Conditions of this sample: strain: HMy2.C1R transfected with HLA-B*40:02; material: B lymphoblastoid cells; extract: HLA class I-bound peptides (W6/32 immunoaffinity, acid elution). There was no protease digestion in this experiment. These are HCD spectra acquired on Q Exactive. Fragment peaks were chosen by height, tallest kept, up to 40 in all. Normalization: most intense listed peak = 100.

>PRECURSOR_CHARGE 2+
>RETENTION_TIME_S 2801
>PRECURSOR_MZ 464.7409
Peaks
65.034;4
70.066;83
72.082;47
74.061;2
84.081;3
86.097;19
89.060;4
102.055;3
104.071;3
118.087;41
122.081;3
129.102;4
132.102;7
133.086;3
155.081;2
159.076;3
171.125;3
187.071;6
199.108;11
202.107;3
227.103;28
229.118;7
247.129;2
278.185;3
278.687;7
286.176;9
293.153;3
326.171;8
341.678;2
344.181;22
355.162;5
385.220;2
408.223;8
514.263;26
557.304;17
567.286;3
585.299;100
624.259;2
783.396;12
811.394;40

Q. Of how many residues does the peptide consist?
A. Peptide length = 8 residues.

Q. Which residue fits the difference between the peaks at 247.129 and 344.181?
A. The residue matching the gap of 97.052 is proline (P), residue mass 97.053.

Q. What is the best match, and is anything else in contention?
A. {"RDLEAPEV": "confident, 98%"}

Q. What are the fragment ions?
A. 70.066 is immonium P, 72.082 is immonium V, 86.097 is immonium L/I, 102.055 is immonium E, 118.087 is y1, 199.108 is internal PE-CO, 227.103 is internal PE, 229.118 is y2-H2O, 247.129 is y2, 293.153 is b5²⁺, 326.171 is y3-H2O, 341.678 is b6²⁺, 344.181 is y3, 385.220 is b3, 514.263 is b4, 557.304 is a5, 567.286 is b5-H2O, 585.299 is b5, 783.396 is a7, 811.394 is b7